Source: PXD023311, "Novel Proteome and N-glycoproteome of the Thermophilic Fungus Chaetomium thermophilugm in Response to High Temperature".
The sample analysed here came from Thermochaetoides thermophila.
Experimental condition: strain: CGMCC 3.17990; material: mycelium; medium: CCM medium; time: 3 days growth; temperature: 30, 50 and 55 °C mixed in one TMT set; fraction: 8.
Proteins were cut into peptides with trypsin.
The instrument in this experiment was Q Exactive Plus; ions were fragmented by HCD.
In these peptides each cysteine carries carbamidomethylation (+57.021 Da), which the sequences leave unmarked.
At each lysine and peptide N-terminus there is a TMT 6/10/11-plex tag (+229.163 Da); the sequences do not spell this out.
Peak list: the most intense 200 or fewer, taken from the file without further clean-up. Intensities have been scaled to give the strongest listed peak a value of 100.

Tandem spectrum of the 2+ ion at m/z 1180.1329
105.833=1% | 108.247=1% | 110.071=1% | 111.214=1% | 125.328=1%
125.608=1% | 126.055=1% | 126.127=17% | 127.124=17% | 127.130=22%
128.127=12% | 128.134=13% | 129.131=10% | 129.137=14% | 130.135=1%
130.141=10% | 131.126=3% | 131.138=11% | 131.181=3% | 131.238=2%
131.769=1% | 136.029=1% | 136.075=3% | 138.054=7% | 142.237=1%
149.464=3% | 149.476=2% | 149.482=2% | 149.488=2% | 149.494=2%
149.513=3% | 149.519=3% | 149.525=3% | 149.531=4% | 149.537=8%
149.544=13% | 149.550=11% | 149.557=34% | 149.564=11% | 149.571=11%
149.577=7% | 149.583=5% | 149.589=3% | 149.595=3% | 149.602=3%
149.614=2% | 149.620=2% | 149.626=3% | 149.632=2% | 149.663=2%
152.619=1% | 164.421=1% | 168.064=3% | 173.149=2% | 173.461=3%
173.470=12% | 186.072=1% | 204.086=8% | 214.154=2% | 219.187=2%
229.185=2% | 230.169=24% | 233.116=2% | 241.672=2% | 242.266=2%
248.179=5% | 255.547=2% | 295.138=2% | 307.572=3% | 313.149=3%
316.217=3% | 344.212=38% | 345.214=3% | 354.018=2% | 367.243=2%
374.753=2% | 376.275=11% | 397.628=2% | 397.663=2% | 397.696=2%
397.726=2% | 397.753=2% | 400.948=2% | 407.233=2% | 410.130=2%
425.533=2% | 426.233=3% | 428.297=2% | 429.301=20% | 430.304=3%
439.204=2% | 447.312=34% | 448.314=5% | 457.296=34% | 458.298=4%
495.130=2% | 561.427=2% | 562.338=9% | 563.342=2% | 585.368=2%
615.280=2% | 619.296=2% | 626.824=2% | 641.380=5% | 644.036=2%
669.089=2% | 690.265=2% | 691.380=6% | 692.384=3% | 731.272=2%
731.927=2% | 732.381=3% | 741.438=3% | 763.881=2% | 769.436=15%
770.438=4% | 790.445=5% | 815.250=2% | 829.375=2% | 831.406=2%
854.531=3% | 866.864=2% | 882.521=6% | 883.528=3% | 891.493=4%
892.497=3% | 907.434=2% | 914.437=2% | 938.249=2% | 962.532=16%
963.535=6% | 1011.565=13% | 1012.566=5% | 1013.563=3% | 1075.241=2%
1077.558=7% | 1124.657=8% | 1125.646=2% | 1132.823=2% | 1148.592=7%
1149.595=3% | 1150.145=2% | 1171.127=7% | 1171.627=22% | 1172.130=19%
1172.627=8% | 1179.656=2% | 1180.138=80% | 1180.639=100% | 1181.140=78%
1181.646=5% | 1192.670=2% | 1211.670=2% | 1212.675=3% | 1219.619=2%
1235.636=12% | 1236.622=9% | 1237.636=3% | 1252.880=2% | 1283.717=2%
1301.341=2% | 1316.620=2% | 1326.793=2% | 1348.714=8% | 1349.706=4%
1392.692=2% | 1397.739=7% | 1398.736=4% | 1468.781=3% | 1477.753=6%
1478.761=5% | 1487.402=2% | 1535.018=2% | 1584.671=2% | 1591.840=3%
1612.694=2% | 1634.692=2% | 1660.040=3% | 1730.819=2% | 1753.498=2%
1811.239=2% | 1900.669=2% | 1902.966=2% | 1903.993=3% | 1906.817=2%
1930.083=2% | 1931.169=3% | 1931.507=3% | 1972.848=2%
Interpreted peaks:
376.275	y1
447.312	y2
562.338	y3
691.380	y4
790.445	y5
891.493	y6
962.532	y7
1077.558	y8
1148.592	y9
1235.636	y10
1348.714	y11
1477.753	y12
1902.966	y16
344.212	b1
457.296	b2
641.380	b4
769.436	b5
882.521	b6
1011.565	b7
1124.657	b8
1211.670	b9
1397.739	b11
1468.781	b12
316.217	a1
429.301	a2
741.438	a5
854.531	a6
1171.127	prec-18^2
1171.627	prec-17^2
1180.138	prec^2
295.138	internal PSQ-18
313.149	internal PSQ
426.233	internal LPSQ
230.169	intact tag
126.127	reporter ion
127.124	reporter ion
127.130	reporter ion
128.127	reporter ion
128.134	reporter ion
129.131	reporter ion
129.137	reporter ion
130.135	reporter ion
130.141	reporter ion
131.138	reporter ion
345.214	b1 isotope
430.304	a2 isotope
448.314	y2 isotope
458.298	b2 isotope
563.342	y3 isotope
692.384	y4 isotope
770.438	b5 isotope
883.528	b6 isotope
892.497	y6 isotope
963.535	y7 isotope
1012.566	b7 isotope
1013.563	b7 2nd isotope
1149.595	y9 isotope
1172.130	prec-17^2 isotope
1172.627	prec-17^2 2nd isotope
1180.639	prec^2 isotope
1181.140	prec^2 2nd isotope
1181.646	prec^2 3rd isotope
1212.675	b9 isotope
1349.706	y11 isotope
1398.736	b11 isotope
1478.761	y12 isotope
Best match: NLPSQIELSADATVEDAK - very likely
Elemental formula: C96[13C]8H173N23[15N]2O36
Mass error: -7.3 ppm
Intensity explained: 69%
Bonds covered: 16 of 17
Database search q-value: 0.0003
Protein: very-long-chain enoyl-CoA reductase (CTHT_0001860, G0RZ65)
Location: 20-37
Observed mass: 2358.251 Da